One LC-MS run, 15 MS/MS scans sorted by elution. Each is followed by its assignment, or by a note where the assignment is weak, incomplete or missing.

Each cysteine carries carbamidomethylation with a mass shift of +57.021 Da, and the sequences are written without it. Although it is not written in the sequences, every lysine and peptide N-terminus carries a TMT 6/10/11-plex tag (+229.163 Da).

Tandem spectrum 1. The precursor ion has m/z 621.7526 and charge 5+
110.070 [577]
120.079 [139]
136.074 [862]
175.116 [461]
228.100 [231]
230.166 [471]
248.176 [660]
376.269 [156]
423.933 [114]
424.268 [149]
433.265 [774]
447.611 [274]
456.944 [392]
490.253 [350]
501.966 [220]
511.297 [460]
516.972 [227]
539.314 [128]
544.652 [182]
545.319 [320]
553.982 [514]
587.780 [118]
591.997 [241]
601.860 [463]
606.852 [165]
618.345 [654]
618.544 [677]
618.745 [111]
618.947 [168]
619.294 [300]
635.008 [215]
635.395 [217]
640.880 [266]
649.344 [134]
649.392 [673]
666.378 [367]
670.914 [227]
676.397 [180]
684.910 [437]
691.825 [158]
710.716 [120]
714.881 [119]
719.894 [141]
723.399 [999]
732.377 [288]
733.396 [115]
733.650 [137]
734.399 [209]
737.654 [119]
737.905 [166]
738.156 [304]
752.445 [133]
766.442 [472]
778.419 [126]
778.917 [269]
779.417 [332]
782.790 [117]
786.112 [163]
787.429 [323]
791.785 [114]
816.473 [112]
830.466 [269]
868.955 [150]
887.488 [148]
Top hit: VRKPTQEAYQNELKIESVER
Certainty: 99%
Calculated monoisotopic mass: 3103.7598 Da; Mass error: -10.7 ppm; Bond coverage: 11 of 19; Measured neutral mass: 3103.727 Da; Order taken from the database: V1-E7, S17-E19
Matched peaks: 723.399 is y10^2, 136.074 is imm(Y), 433.265 is b7^3, 618.544 is precursor-NH3^5 iso1, 649.392 is b7^2, 618.345 is precursor-NH3^5, 553.982 is b10^3, 766.442 is b9^2, 230.166 is whole tag, 601.860 is y8^2, 175.116 is y1, 511.297 is b9^3, 684.910 is b8^2, 456.944 is b8^3, 666.378 is y9^2, 490.253 is y4, 779.417 is y11-NH3^2 iso1, 787.429 is y11^2, 545.319 is y7^2, 619.294 is y5, 732.377 is y6, 830.466 is b10^2, 778.917 is y11-NH3^2, 640.880 is b7-NH3^2, 591.997 is b11^3, 635.008 is b12^3, 676.397 is b8-NH3^2, 618.947 is precursor-NH3^5 iso3, 868.955 is y12^2, 887.488 is b11^2, 778.419 is y11-H2O^2, 714.881 is y10-NH3^2, 791.785 is b14^3, 618.745 is precursor-NH3^5 iso2

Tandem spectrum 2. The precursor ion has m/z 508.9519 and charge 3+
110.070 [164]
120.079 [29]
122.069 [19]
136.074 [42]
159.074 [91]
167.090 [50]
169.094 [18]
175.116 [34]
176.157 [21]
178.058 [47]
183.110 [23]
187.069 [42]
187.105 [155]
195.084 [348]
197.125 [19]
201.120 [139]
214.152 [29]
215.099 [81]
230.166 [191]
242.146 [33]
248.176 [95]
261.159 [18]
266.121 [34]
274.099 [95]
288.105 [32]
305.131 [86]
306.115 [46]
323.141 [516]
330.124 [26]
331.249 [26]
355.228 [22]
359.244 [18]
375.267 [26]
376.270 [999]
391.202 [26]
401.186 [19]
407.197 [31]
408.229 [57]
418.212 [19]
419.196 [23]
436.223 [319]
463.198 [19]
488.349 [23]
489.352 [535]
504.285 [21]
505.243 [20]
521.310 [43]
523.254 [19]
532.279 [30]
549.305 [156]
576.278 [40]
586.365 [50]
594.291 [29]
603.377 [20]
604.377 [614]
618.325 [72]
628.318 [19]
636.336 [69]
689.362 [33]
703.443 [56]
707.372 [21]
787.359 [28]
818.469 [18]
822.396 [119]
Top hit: no confident match
Measured neutral mass: 1523.834 Da

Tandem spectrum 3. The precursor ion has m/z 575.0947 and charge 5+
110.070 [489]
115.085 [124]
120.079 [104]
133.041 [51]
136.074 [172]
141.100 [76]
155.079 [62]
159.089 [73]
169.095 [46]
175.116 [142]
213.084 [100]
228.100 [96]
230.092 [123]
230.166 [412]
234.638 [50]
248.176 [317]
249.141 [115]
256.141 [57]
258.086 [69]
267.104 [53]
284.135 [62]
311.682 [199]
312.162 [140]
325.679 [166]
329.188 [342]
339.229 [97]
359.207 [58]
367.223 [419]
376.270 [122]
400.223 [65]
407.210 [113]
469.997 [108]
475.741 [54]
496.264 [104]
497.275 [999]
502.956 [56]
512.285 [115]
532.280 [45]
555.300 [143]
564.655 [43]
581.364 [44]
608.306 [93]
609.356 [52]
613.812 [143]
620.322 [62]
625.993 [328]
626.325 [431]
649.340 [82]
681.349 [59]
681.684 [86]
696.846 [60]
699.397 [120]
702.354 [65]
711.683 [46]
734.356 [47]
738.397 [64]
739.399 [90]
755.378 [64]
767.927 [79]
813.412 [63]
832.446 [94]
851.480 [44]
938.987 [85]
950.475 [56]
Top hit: HPWYLGGKHEPDPCLEPAPGR
Certainty: 99%
Calculated monoisotopic mass: 2870.4692 Da; Mass error: -11.2 ppm; Bond coverage: 12 of 20; Measured neutral mass: 2870.437 Da; Order taken from the database: P2-W3, L5-K8, P11-D12, P13-C14, L15-E16, P19-G20
Matched peaks: 497.275 is y5, 110.070 is imm(H), 626.325 is b12^3 iso1, 367.223 is b1, 230.166 is whole tag, 329.188 is y3, 625.993 is b12^3, 136.074 is imm(Y), 325.679 is b3^2, 555.300 is b10^3, 175.116 is y1, 312.162 is y3-NH3, 230.092 is internal PC-CO, 699.397 is b8^2, 249.141 is y5^2, 512.285 is b9^3, 407.210 is b4^2, 213.084 is internal PD, 339.229 is a1, 832.446 is b10^2, 608.306 is y6-H2O, 739.399 is y7, 767.927 is b9^2, 141.100 is internal PA-CO, 159.089 is imm(W), 258.086 is internal PC, 400.223 is y4, 813.412 is b4, 155.079 is internal PG, 284.135 is internal PW, 256.141 is internal PW-CO, 267.104 is internal HE, 609.356 is internal GGKH, 133.041 is imm(C(cam)), 711.683 is b14^3, 169.095 is internal PA

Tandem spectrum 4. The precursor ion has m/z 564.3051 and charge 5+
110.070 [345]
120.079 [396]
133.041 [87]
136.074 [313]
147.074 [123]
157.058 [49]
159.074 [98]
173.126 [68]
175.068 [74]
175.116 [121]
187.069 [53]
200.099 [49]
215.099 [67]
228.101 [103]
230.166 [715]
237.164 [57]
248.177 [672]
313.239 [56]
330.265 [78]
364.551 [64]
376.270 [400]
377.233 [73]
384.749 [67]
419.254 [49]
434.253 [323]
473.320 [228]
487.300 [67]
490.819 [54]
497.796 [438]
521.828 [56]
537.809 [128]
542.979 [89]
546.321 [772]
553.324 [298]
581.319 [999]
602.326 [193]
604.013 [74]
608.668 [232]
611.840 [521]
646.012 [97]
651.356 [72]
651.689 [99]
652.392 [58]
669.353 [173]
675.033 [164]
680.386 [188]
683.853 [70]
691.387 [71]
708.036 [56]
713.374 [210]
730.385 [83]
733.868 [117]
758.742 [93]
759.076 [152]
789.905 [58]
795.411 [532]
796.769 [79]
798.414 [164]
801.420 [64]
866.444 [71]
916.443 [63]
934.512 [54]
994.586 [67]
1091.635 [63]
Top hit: FGFVDAQKEDMPPEHVRK
Certainty: 99%
Calculated monoisotopic mass: 2816.5252 Da; Mass error: -12.8 ppm; Bond coverage: 14 of 17; Measured neutral mass: 2816.489 Da; Order taken from the database: P13-E14, H15-R17
Matched peaks: 581.319 is b3, 546.321 is y7^2, 230.166 is whole tag, 795.411 is b5, 611.840 is y8^2, 497.796 is y6^2, 376.270 is y1, 120.079 is imm(F), 110.070 is imm(H), 434.253 is b2, 553.324 is a3, 608.668 is y11^3, 713.374 is y14^3, 602.326 is internal KED, 680.386 is b4, 669.353 is y9^2, 798.414 is b10^2, 675.033 is y13^3, 537.809 is y7-NH3^2, 733.868 is y10^2, 651.689 is y12^3 iso1, 159.074 is internal DA-CO, 730.385 is internal QKED, 377.233 is b1, 651.356 is y12^3, 866.444 is b6, 215.099 is internal VD, 994.586 is y6, 384.749 is y4^2, 487.300 is internal KE, 364.551 is y7^3, 1091.635 is y7, 789.905 is b10-NH3^2, 652.392 is a4, 187.069 is internal DA, 200.099 is internal AQ

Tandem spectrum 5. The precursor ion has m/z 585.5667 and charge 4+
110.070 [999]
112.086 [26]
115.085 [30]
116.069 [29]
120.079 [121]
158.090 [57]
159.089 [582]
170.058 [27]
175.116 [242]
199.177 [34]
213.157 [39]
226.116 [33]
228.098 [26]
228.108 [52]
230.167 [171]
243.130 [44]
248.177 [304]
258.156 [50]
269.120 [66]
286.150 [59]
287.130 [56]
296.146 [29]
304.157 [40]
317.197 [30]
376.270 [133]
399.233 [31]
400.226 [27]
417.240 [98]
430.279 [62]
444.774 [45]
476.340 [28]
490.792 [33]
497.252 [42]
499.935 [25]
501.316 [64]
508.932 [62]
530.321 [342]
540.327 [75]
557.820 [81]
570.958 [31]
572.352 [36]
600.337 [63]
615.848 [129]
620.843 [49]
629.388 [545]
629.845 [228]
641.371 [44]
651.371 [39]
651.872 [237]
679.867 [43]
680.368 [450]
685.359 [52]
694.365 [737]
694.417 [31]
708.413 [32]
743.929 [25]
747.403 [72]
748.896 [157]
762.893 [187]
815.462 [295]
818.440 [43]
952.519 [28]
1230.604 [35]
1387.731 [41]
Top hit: unidentified
Measured neutral mass: 2338.238 Da

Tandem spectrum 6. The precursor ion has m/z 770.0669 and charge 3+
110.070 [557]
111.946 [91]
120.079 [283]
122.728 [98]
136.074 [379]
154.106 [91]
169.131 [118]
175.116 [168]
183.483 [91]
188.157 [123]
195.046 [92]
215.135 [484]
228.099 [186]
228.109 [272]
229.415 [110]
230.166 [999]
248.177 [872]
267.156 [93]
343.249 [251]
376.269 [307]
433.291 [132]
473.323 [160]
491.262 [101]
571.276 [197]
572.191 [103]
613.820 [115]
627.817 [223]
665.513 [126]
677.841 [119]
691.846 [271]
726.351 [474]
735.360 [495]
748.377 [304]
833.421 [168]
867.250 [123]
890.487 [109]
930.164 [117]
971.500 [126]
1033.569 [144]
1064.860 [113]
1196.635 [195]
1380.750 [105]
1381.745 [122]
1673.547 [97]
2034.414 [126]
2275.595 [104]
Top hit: SRLHEECIQSPVVETVPV
Certainty: 90%
Calculated monoisotopic mass: 2307.2096 Da; Mass error: -13.3 ppm; Bond coverage: 7 of 17; Measured neutral mass: 2307.179 Da; Order taken from the database: S1-E6, P11-V12, V13-V16, P17-V18
Matched peaks: 230.166 is whole tag, 110.070 is imm(H), 735.360 is b10^2, 215.135 is y2, 726.351 is b10-H2O^2, 691.846 is b9^2, 627.817 is b8^2, 571.276 is b7^2, 833.421 is b12^2, 491.262 is b6^2

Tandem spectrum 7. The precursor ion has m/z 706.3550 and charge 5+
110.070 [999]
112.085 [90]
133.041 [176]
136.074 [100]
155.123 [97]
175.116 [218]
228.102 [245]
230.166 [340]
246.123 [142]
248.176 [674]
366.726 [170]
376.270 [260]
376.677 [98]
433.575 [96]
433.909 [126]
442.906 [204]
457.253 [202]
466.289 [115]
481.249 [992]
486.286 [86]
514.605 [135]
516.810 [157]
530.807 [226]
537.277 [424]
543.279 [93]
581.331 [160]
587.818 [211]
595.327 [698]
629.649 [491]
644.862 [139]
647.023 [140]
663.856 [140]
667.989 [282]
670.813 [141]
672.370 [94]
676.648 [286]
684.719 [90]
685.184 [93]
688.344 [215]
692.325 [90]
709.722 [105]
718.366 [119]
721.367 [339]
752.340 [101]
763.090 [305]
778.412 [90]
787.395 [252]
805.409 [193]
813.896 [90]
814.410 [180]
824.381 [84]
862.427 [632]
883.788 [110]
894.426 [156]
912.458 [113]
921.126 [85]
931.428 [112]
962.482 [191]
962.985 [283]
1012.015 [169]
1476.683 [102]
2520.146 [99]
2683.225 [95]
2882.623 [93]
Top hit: unidentified
Measured neutral mass: 3526.739 Da

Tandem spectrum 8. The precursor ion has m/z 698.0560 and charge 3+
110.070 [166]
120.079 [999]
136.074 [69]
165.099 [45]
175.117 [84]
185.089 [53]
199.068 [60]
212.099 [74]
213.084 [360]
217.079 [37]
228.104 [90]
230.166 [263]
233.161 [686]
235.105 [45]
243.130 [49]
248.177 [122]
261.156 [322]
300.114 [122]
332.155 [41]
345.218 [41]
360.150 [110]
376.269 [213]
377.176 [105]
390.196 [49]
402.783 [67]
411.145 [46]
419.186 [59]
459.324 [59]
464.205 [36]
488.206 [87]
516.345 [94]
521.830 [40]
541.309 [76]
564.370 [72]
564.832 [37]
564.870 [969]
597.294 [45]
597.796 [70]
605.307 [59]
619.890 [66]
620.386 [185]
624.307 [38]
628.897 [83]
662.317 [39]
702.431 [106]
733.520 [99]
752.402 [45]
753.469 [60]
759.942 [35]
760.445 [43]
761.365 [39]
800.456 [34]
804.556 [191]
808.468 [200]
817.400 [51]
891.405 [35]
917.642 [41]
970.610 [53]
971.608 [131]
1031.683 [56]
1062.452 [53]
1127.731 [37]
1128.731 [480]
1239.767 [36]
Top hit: CAENLFPSPNKK
Certainty: 85%
Could also be: other, 15%
Calculated monoisotopic mass: 2091.1755 Da; Mass error: -14.0 ppm; Bond coverage: 5 of 11; Measured neutral mass: 2091.146 Da; Order taken from the database: A2-L5, P7-N10
Matched peaks: 120.079 is imm(F), 564.870 is y6^2, 1128.731 is y6, 230.166 is whole tag, 376.269 is y1, 733.520 is y2, 817.400 is b5, 390.196 is b1, 332.155 is internal FPS

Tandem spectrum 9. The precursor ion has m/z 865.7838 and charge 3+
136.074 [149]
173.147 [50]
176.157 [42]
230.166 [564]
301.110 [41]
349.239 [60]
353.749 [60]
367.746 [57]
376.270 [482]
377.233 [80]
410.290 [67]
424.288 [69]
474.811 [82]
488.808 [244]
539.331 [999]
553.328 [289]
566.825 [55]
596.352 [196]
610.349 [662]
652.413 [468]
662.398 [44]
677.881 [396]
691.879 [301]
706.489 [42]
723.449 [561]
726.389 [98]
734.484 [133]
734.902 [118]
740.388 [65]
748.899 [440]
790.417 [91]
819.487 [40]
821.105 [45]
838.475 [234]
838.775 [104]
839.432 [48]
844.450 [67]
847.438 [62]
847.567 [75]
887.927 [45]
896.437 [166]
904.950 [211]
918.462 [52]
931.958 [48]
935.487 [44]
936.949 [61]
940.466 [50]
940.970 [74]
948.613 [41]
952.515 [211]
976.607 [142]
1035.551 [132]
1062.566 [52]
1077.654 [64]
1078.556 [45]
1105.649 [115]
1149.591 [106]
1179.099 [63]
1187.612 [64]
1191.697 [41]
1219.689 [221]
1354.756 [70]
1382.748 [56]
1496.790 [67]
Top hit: FKLEENYNM[+15.9949]NDALYK
Certainty: 99%
Calculated monoisotopic mass: 2594.3659 Da; Mass error: -14.0 ppm; Bond coverage: 14 of 14; Measured neutral mass: 2594.330 Da; Order taken from the database: none
Matched peaks: 539.331 is y2, 610.349 is b6^2, 230.166 is whole tag, 723.449 is y4, 376.270 is y1, 652.413 is y3, 748.899 is b8^2, 691.879 is b7^2, 553.328 is b5^2, 488.808 is b4^2, 838.475 is y5, 1219.689 is b6, 952.515 is y6, 136.074 is imm(Y), 976.607 is b4, 734.484 is b2, 1035.551 is y7-CH4SO, 1105.649 is b5, 1149.591 is y8-CH4SO, 377.233 is b1, 847.567 is b3, 1354.756 is a7, 424.288 is b3^2, 844.450 is precursor-CH4SO^3, 1496.790 is b8, 740.388 is b8-NH3^2, 1077.654 is a5, 936.949 is b11^2, 349.239 is a1, 367.746 is b2^2, 1382.748 is b7, 935.487 is y6-NH3, 706.489 is a2, 1191.697 is a6, 948.613 is a4, 301.110 is internal NDA

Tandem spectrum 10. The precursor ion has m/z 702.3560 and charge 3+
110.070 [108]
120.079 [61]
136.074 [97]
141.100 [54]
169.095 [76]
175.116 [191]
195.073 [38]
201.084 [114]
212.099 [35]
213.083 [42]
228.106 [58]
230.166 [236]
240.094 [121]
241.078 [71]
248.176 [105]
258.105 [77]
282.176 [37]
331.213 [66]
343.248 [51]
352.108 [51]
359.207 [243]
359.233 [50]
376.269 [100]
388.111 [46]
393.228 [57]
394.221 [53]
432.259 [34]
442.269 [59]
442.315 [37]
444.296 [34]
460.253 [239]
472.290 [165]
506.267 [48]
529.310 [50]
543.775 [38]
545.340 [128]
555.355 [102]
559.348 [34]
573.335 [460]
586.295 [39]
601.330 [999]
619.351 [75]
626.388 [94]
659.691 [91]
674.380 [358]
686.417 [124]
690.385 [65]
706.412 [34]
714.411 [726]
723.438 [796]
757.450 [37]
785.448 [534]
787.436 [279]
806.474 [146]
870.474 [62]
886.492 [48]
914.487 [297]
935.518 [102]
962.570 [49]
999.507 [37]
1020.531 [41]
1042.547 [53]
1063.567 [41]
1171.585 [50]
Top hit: EIEIAEQEM[+15.9949]PALM[+15.9949]ALR
Certainty: 99%
Calculated monoisotopic mass: 2104.0747 Da; Mass error: -13.5 ppm; Bond coverage: 14 of 15; Measured neutral mass: 2104.046 Da; Order taken from the database: A14-L15
Matched peaks: 601.330 is b3, 723.438 is y7-CH4SO, 714.411 is b4, 785.448 is b5, 573.335 is a3, 914.487 is b6, 787.436 is y7, 359.207 is b1, 230.166 is whole tag, 175.116 is y1, 472.290 is b2, 686.417 is a4, 240.094 is internal EQ-H2O, 201.084 is internal AE, 555.355 is y5-CH4SO, 626.388 is y6-CH4SO, 258.105 is internal EQ, 169.095 is internal PA, 619.351 is y5, 331.213 is a1, 690.385 is y6, 870.474 is y8-CH4SO, 442.269 is y4-CH4SO, 141.100 is internal PA-CO, 394.221 is y7^2, 1042.547 is b7, 1171.585 is b8, 359.233 is y3, 506.267 is y4, 886.492 is a6, 999.507 is y9-CH4SO, 282.176 is internal PAL, 757.450 is a5, 444.296 is a2

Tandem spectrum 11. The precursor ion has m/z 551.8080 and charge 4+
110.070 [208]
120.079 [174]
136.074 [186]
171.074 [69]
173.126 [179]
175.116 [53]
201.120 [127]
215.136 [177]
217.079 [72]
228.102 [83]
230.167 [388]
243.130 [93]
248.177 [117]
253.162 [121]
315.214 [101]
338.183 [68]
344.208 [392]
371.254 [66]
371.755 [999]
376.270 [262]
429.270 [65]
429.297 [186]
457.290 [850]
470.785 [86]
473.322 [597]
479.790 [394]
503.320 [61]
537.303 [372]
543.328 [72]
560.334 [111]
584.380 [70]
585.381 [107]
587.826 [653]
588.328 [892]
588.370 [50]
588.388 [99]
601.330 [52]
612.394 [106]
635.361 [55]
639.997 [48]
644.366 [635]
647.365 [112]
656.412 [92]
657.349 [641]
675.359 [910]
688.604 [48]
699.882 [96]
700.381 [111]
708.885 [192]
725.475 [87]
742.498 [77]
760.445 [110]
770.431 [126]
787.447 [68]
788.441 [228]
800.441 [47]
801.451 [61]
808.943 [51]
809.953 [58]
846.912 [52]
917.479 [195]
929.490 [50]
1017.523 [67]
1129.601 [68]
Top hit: NLMSLELTDTDIRPK
Certainty: 99%
Calculated monoisotopic mass: 2203.2288 Da; Mass error: -11.7 ppm; Bond coverage: 14 of 14; Measured neutral mass: 2203.203 Da; Order taken from the database: none
Matched peaks: 371.755 is y4^2, 675.359 is b4, 588.328 is b3, 457.290 is b2, 587.826 is y8^2, 657.349 is b4-H2O, 644.366 is y9^2, 473.322 is y2, 479.790 is y6^2, 344.208 is b1, 230.167 is whole tag, 537.303 is y7^2, 376.270 is y1, 788.441 is b5, 917.479 is b6, 708.885 is y10^2, 429.297 is a2, 173.126 is internal SL-CO, 215.136 is internal LT, 201.120 is internal SL, 770.431 is b5-H2O, 647.365 is a4, 700.381 is y10-H2O^2 iso1, 560.334 is a3, 760.445 is a5, 612.394 is y3-NH3, 315.214 is y3^2, 699.882 is y10-H2O^2, 243.130 is internal LE, 725.475 is y4-NH3, 470.785 is y6-H2O^2, 742.498 is y4, 217.079 is internal TD, 429.270 is y5^2, 635.361 is y9-H2O^2, 808.943 is y12^2

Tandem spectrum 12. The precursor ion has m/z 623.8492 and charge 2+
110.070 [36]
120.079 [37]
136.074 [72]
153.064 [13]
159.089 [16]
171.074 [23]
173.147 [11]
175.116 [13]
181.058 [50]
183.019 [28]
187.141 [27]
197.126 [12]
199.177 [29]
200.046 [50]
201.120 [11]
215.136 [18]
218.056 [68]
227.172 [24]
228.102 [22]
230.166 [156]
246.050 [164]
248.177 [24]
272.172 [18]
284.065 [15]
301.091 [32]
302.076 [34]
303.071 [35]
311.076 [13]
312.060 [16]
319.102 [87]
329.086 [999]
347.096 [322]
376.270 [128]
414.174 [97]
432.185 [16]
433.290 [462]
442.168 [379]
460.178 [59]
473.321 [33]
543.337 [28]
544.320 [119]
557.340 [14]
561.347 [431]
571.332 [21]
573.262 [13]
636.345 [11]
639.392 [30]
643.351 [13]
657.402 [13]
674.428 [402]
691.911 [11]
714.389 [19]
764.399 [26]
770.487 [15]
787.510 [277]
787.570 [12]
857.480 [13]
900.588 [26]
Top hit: none found
Measured neutral mass: 1245.684 Da

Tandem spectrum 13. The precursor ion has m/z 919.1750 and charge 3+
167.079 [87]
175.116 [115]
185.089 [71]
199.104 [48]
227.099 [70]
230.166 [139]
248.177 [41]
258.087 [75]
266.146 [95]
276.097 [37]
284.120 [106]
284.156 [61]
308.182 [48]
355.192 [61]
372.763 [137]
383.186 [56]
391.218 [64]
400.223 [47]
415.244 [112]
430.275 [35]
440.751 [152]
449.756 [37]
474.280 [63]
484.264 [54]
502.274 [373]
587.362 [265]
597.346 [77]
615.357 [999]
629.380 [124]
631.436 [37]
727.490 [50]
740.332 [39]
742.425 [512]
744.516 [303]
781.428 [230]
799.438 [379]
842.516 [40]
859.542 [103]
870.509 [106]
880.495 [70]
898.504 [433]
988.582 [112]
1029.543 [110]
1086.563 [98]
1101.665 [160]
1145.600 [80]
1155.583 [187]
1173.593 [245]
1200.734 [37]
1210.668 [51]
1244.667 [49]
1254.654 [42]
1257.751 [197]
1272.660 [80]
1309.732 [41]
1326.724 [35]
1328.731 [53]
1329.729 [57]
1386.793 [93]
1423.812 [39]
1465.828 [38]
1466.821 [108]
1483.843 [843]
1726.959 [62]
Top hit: GQSLPSVMGSVPEGVLEDIKVR
Certainty: 99%
Calculated monoisotopic mass: 2754.5355 Da; Mass error: -11.7 ppm; Bond coverage: 18 of 21; Measured neutral mass: 2754.503 Da; Order taken from the database: G1-Q2, P5-S6, K20-V21
Matched peaks: 615.357 is b4, 1483.843 is y11, 742.425 is y11^2, 898.504 is b7, 799.438 is b6, 502.274 is b3, 744.516 is y4, 587.362 is a4, 1173.593 is b10, 781.428 is b6-H2O, 1257.751 is y9, 1155.583 is b10-H2O, 1101.665 is y7, 230.166 is whole tag, 372.763 is y4^2, 629.380 is y9^2, 175.116 is y1, 988.582 is y6, 415.244 is b2, 1029.543 is b8, 1466.821 is y11-NH3, 870.509 is a7, 284.120 is internal PEG, 859.542 is y5, 1086.563 is b9, 266.146 is internal PSV-H2O, 1386.793 is y10, 167.079 is internal PS-H2O, 1272.660 is b11, 1145.600 is a10, 597.346 is b4-H2O, 258.087 is internal MGS-H2O, 185.089 is internal PS, 880.495 is b7-H2O, 227.099 is internal PE, 474.280 is a3, 1726.959 is y14, 284.156 is internal PSV, 383.186 is internal VPEG, 484.264 is b3-H2O, 727.490 is y4-NH3, 1244.667 is a11, 199.104 is internal PE-CO, 1254.654 is b11-H2O, 842.516 is y5-NH3, 1465.828 is y11-H2O, 276.097 is internal MGS, 1200.734 is y8, 631.436 is y3, 430.275 is y5^2

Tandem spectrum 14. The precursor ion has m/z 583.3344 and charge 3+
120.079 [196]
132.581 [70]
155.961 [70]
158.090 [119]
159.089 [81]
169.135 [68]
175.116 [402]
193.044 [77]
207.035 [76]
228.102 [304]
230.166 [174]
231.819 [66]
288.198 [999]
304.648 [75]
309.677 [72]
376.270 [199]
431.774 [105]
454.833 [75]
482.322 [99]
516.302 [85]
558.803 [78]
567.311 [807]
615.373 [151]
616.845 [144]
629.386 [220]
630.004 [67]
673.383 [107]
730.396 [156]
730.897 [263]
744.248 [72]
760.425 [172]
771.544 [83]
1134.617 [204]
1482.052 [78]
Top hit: IRFMLQDVIDLR
Certainty: 45%
Could also be: IRFMLQDVLDLR, 45%
Leucine and isoleucine cannot be told apart here.
Measured neutral mass: 1746.981 Da
Matched peaks, taking the likeliest candidate: 288.198 is y2, 567.311 is b7^2, 175.116 is y1, 730.897 is b10^2, 629.386 is b3-NH3, 120.079 is imm(F), 230.166 is whole tag, 760.425 is b4-NH3, 730.396 is y6, 615.373 is y5, 616.845 is b8^2, 158.090 is y1-NH3, 673.383 is b9^2, 482.322 is b2-NH3, 516.302 is y4, 558.803 is b7-NH3^2

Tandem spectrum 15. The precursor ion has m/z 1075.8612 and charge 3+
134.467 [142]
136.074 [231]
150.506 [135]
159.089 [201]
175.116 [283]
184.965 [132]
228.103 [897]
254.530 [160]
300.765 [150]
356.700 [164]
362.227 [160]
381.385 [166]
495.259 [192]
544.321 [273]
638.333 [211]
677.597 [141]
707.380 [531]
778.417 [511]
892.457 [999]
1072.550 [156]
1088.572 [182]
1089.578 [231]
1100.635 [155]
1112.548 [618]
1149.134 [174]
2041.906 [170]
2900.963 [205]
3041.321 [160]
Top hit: ATAAYANPVWTALFDYEPNGQDELALR
Certainty: 90%
Calculated monoisotopic mass: 3224.5981 Da; Mass error: -11.3 ppm; Bond coverage: 7 of 26; Measured neutral mass: 3224.562 Da; Order taken from the database: A1-A4, P8-V9, W10-E17, P18-L26
Matched peaks: 892.457 is b7, 1112.548 is y10, 707.380 is b5, 778.417 is b6, 175.116 is y1, 544.321 is b4, 136.074 is imm(Y), 1089.578 is b9 iso1, 159.089 is imm(W), 1088.572 is b9

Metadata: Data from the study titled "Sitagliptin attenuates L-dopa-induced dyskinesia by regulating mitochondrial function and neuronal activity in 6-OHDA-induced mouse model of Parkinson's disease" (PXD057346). Source organism: Mus musculus. Sample conditions: run type: fraction series; material: striatum; mixed conditions: vehicle + L-dopa and sitagliptin + L-dopa; fraction: fraction 07. Digestion was done with trypsin. How were the spectra acquired? On Orbitrap Exploris 240, using HCD.